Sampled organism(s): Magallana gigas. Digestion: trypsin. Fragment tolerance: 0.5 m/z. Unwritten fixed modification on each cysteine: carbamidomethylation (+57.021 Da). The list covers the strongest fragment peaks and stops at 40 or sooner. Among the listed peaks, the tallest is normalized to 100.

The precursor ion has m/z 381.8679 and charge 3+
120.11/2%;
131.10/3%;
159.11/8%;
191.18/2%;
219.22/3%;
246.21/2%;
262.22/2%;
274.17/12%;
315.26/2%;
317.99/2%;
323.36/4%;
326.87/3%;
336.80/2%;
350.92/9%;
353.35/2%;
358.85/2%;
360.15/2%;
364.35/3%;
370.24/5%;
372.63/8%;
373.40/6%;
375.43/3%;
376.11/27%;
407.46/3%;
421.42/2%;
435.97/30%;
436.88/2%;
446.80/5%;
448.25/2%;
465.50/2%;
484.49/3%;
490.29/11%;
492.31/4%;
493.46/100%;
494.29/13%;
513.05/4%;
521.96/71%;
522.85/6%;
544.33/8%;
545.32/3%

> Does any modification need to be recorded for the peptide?
Nope.

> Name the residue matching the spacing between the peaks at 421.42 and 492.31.
Here the gap is 70.89, a match for alanine (A) with its residue mass of 71.04.

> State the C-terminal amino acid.
It is arginine (R).

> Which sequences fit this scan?
TGDGLAHAFVR, secure

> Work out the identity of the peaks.
imm F at 120.11 | a2 at 131.10 | b2 at 159.11 | y2 or b3 at 274.17 | y5++ at 315.26 | b7++ at 326.87 | y6++ at 350.92 | p-H2O+++ at 376.11 | y7++ at 407.46 | y3 at 421.42 | y8++ or b9++ at 435.97 | y4 at 492.31 | y9++ at 493.46 | y10++ at 521.96

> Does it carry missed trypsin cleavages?
No.

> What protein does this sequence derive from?
Leucine-rich repeat-containing protein 23 (CGI_10025690, K1RCL9), residues 68 to 78; it is shared, with other genes numbering 2.

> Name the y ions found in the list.
y3, y4, y5, y6, y7, y9 and y10.